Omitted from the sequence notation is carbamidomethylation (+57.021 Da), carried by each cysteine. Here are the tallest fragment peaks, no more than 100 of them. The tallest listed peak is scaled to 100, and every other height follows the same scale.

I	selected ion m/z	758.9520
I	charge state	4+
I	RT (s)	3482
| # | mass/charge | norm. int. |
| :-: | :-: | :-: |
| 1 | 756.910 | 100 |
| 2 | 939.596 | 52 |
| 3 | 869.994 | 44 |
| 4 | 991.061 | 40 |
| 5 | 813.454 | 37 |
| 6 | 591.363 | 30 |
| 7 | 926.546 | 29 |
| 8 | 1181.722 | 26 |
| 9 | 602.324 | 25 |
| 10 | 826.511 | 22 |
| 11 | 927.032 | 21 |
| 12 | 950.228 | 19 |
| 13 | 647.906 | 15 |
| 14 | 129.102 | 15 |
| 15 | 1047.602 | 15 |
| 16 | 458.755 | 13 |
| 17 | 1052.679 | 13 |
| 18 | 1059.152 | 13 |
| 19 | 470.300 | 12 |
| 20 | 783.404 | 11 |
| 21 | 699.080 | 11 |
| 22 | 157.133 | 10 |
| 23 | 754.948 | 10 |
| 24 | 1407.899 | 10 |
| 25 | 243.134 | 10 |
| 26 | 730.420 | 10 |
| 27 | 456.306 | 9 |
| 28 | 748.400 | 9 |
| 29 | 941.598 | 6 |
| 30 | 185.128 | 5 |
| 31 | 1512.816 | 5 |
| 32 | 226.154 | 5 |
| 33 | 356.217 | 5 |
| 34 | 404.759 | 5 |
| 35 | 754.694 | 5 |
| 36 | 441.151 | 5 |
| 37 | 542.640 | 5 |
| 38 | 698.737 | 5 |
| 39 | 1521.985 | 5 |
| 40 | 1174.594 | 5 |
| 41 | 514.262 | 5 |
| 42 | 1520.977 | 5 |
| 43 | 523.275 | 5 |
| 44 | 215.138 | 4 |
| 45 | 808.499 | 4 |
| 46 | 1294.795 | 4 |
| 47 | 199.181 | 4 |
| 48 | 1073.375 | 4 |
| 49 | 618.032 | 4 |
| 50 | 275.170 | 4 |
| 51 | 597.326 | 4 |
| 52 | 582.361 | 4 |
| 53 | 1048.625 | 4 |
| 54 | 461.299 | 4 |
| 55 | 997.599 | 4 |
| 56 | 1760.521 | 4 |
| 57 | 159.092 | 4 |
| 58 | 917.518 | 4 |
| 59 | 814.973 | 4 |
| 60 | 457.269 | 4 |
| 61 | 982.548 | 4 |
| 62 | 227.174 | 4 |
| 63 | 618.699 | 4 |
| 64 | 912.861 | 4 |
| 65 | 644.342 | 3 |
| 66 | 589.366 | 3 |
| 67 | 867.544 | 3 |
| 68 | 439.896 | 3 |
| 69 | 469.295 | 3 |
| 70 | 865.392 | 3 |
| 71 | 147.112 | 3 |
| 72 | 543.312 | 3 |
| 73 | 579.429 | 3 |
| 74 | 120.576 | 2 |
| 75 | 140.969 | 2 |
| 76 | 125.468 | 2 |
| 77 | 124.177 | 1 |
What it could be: {"ALLGRLTTLIELLLPKLEEWKAQQQK": "very high, 99%"}
Modified residues: none | Molecular formula: C140H238N36O38 | Theoretical neutral mass: 3031.7798 Da | Mass error: -0.3 ppm | Matched intensity: 87% | From protein: Signal transducer and activator of transcription 2 (STAT2, P52630) | Residues: 219-244 | Organism: Homo sapiens | Measured neutral mass: 3031.779 Da
Peak assignments:
y1-H2O	129.102
y1	147.112
a2	157.133
imm(W)	159.092
b2	185.128
int. LL-CO	199.181
int. LT	215.138
int. PK	226.154
int. LL	227.174
int. IE	243.134
y2	275.170
int. LIE	356.217
b8-H2O++	404.759
int. TLIE	457.269
y7++	458.755
b9-H2O++	461.299
b9++	470.300
y4-NH3	514.262
y8++	523.275
y13+++	542.640
b11-H2O++	582.361
b11++	591.363
int. PKLEE	597.326
y5	602.324
y15+++	618.032
y10++	644.342
b12++	647.906
y17+++	698.737
y6	730.420
y12-NH3++	748.400
parent-NH3++++	754.694
parent-NH3++++ isotope	754.948
y12++	756.910
int. PKLEEW	783.404
b8-H2O	808.499
y13++	813.454
b8	826.511
y14++	869.994
y15++	926.546
b9	939.596
y24+++	950.228
y16-NH3++	982.548
y16++	991.061
y17++	1047.602
b10	1052.679
b19++	1059.152
y9	1174.594
b11	1181.722
b12	1294.795
b13	1407.899
y12	1512.816
b14	1520.977
b14 isotope	1521.985

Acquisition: The material is from Homo sapiens. Proteolysis was carried out with trypsin. Fragmentation = HCD.